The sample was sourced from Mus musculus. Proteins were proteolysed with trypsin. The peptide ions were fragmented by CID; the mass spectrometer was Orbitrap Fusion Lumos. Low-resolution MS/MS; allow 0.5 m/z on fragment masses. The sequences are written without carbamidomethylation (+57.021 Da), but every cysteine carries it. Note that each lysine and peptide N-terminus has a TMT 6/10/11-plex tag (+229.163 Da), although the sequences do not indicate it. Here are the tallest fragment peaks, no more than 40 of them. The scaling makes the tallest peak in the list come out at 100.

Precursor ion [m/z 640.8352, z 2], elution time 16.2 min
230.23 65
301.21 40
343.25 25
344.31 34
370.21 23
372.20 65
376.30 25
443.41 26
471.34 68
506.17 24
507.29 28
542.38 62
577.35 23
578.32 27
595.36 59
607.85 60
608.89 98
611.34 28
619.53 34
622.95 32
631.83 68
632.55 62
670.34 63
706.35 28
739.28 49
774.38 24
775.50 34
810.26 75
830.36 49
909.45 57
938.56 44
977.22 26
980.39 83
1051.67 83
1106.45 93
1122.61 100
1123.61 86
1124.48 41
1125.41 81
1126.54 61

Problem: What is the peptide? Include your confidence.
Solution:
1. AAVAQCFER	0.99

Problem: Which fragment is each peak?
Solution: 301.21 -> b1; 344.31 -> a2; 370.21 -> y5++; 372.20 -> b2; 443.41 -> a3; 471.34 -> b3; 542.38 -> b4; 611.34 -> y4; 631.83 -> prec-H2O++; 670.34 -> b5; 739.28 -> y5; 810.26 -> y6; 830.36 -> b6; 909.45 -> y7; 980.39 -> y8; 1106.45 -> b8

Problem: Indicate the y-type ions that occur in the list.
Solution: y4, y5, y6, y7 and y8.

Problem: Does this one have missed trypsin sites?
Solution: Zero.

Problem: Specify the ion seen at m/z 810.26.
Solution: For m/z 810.26, the assignment is y6: the last 6 residues (AQCFER), charge 1+.